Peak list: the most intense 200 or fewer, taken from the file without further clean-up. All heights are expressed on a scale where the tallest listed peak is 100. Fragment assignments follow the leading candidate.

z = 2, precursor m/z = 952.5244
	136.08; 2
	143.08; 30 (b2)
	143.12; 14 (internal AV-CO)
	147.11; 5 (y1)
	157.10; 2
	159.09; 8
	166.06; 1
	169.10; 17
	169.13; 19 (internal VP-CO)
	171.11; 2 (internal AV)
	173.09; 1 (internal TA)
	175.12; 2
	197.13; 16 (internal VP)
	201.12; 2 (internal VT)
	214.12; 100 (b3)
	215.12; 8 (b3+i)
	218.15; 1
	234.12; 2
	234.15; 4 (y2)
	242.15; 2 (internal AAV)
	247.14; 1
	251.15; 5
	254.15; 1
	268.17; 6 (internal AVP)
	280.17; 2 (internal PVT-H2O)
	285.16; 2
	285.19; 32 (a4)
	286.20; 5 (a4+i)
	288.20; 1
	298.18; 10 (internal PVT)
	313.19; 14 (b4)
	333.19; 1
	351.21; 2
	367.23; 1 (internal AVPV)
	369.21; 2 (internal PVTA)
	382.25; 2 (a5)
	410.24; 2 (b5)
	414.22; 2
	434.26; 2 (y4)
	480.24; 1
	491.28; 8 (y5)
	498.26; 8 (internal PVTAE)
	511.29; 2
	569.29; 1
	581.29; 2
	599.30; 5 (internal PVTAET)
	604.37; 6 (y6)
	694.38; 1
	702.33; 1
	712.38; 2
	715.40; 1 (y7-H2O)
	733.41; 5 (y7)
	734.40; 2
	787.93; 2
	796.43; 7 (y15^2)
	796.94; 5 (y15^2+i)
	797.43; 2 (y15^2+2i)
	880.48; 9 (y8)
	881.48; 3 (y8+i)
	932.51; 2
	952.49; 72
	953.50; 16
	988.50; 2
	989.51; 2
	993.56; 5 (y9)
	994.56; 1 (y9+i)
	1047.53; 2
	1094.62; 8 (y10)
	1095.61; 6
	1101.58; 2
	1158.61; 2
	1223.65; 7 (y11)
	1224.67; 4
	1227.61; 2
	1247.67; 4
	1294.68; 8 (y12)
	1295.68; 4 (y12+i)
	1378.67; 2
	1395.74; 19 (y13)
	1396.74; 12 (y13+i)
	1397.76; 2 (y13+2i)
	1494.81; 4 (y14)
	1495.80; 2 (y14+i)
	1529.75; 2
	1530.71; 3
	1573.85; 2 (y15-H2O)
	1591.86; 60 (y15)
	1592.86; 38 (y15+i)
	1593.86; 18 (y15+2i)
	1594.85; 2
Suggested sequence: AAAVPVTAETLFELGSISK, near certain
Theoretical neutral mass: 1903.0302 Da
Mass error: +2.1 ppm
Share of listed intensity explained: 74%
Bonds covered: 16 of 18
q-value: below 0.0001
Protein match: Beta-lactamase (Pden_3450, A1B7M7)
Residues: 85-103
Taxon: Paracoccus denitrificans
Precursor neutral mass: 1903.034 Da

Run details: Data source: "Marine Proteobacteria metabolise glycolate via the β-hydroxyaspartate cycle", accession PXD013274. The sample material stems from Paracoccus denitrificans PD1222. Recorded for this sample: strain: PD1222; material: cells; time: mid-exponential phase; extract: SDS lysate, tryptic peptides (SP3). The enzyme used for digestion was trypsin. Instrument: Q Exactive.